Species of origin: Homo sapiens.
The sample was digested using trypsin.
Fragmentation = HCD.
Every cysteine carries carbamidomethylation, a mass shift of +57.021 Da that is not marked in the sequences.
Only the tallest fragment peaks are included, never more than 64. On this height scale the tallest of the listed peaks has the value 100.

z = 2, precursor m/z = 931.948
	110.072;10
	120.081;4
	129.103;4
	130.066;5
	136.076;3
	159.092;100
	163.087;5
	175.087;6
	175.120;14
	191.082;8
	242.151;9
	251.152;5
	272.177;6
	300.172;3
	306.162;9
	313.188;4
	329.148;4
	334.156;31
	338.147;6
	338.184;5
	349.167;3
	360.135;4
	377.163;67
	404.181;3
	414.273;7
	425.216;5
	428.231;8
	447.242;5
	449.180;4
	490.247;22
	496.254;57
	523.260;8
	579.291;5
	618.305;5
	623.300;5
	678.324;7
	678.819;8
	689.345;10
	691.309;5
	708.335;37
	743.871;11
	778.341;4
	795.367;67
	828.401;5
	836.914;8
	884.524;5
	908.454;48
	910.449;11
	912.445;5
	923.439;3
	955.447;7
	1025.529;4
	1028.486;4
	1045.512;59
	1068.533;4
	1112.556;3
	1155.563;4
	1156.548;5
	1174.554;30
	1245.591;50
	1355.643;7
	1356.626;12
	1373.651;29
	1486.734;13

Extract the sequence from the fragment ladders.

The uncharged mass of the precursor at m/z 931.948 (2+) is 1861.881 Da.

Stepping through the y ions from the C-terminus, beginning from water plus a proton (19.018):
y1 175.120: +156.102 = R
y2 338.184: +163.064 = Y
y3 425.216: +87.032 = S
y4 496.254: +71.038 = A
y6 708.335: +212.081 = a gap (could be D + P, in either order)
y7 795.367: +87.032 = S
y8 908.454: +113.087 = L/I
y9 1045.512: +137.058 = H
y10 1174.554: +129.042 = E
y11 1245.591: +71.037 = A
y12 1373.651: +128.060 = Q
y13 1486.734: +113.083 = L/I
Gap from the last y ion to MH+: 376.15 = a gap (residues unknown)

The b series is read from the N-terminus and starts from a proton (1.007):
b1 191.082: +190.075 = F with the terminal +43.01
b2 377.163: +186.081 = W
b3 490.247: +113.084 = L/I
b4 618.305: +128.058 = Q
b5 689.345: +71.040 = A
b7 955.447: +266.102 = a gap (could be E + H, in either order)
b8 1068.533: +113.086 = L/I
b9 1155.563: +87.030 = S

That gives [Carbamyl]-FWLQAEHLS[212.081]ASYR; these steps do not settle the rest. I and L are not distinguished.

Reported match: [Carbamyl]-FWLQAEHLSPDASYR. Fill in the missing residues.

212.081 = PD (calculated 212.080)
Its calculated mass is 1861.875 Da, and the precursor gives 1861.881.

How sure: secure, 99%
Fragment ions: 110.072 [H immonium]; 120.081 [F immonium]; 136.076 [Y immonium]; 159.092 [W immonium]; 163.087 [a1]; 175.120 [y1]; 191.082 [b1]; 242.151 [internal-LQ]; 251.152 [internal-HL]; 272.177 [internal-WL-CO]; 300.172 [internal-WL]; 313.188 [internal-LQA]; 329.148 [internal-QAE]; 338.147 [internal-AEH]; 338.184 [y2]; 349.167 [a2]; 377.163 [b2]; 425.216 [y3]; 428.231 [internal-WLQ]; 490.247 [b3]; 496.254 [y4]; 523.260 [y9^2]; 618.305 [b4]; 623.300 [y11^2]; 678.324 [y12-H2O^2]; 678.819 [y12-NH3^2]; 689.345 [b5]; 691.309 [y6-NH3]; 708.335 [y6]; 743.871 [y13^2]; 778.341 [y7-NH3]; 795.367 [y7]; 828.401 [y14-NH3^2]; 836.914 [y14^2]; 908.454 [y8]; 923.439 [parent-NH3^2]; 955.447 [b7]; 1028.486 [y9-NH3]; 1045.512 [y9]; 1068.533 [b8]; 1155.563 [b9]; 1156.548 [y10-H2O]; 1174.554 [y10]; 1245.591 [y11]; 1355.643 [y12-H2O]; 1356.626 [y12-NH3]; 1373.651 [y12]; 1486.734 [y13]